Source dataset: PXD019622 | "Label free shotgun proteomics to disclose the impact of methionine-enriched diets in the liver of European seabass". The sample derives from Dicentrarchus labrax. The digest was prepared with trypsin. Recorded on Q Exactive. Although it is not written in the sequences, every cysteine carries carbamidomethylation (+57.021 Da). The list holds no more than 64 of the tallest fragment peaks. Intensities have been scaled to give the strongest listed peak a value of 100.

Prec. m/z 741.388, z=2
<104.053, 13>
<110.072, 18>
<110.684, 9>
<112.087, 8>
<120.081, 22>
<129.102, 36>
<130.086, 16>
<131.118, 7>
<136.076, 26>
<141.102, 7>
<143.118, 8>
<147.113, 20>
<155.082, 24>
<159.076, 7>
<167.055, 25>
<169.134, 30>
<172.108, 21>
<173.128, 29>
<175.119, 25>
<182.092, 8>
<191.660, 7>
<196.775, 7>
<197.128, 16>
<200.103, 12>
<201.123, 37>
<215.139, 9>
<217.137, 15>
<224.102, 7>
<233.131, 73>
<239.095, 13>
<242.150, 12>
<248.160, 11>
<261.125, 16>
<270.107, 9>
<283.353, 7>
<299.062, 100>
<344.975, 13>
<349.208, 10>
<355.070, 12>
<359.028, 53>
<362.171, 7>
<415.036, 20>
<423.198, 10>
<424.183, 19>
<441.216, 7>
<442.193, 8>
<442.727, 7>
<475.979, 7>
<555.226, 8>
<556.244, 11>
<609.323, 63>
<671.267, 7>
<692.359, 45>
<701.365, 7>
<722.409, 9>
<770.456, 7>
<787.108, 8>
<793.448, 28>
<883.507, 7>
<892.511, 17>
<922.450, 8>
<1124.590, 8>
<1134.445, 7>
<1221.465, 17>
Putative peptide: QASATMVALPYTTK (confidence 99%)
Formula: C65H108N16O21S
Explained intensity: 29%
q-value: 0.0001
Source protein: Complement component c3-1 (C3, F8R8R0)
Position in protein: 439-452
Taxon: Dicentrarchus labrax
Residues the ladder does not order: Q1-A2, S3-A4, T5-M6, P10-Y11
Matched peaks:
609.32	y5
129.10	y1-H2O
793.45	y7
136.08	immonium Y
172.11	a2
147.11	y1
892.51	y8
130.09	y1-NH3
104.05	immonium M
200.10	b2
248.16	y2
349.21	y3
722.41	y6
270.11	b3-NH3
182.09	b2-H2O
442.19	b5-NH3
1124.59	y10
362.17	PYT internal
441.22	b5-H2O
Another precursor seems to contribute: M(+15.99)ISSDNFDDYMK [z=2] - b2 261.13, y4 556.24, y5 671.27, y9 1134.45, y10 1221.47